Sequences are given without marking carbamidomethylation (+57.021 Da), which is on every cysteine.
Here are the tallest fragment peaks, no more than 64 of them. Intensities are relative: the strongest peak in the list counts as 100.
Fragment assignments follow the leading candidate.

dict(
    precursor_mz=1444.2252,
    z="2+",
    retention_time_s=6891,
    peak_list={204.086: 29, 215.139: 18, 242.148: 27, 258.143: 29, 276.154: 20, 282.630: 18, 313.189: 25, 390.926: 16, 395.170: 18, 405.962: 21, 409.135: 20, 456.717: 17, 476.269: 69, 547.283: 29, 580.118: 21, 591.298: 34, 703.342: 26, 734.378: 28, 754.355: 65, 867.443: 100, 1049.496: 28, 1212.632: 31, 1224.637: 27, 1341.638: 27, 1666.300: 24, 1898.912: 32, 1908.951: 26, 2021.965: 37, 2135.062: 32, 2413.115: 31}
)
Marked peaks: y2 +EK 276.154; y4 +SL 476.269; y5 +D 591.298; y6 +Y 754.355; y7 +L 867.443; y16 1898.912; b3 +AVA 242.148; b4 +A 313.189; b6 +YA 547.283; y2-H2O 258.143; LT internal 215.139
Proposed sequence: AVAAYALTLDDRDSMQSVILYDSLEK
Chance of being right: 0.90
Mods: none; Theoretical neutral mass: 2886.4321 Da; Precursor error: +1.3 ppm; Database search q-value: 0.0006; Protein: Complement C5 isoform X1 (c5, A0A1S3PRG9); Protein positions: 1204-1229; Residues whose order the peaks leave open: A1-A3, Y5-A6, L7-D10, D11-I19, S23-L24, E25-K26

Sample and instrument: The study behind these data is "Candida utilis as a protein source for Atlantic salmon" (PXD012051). Sample organism: Salmo salar. Sample details: material: blood plasma. Protein cleavage by trypsin. Instrument used: Q Exactive.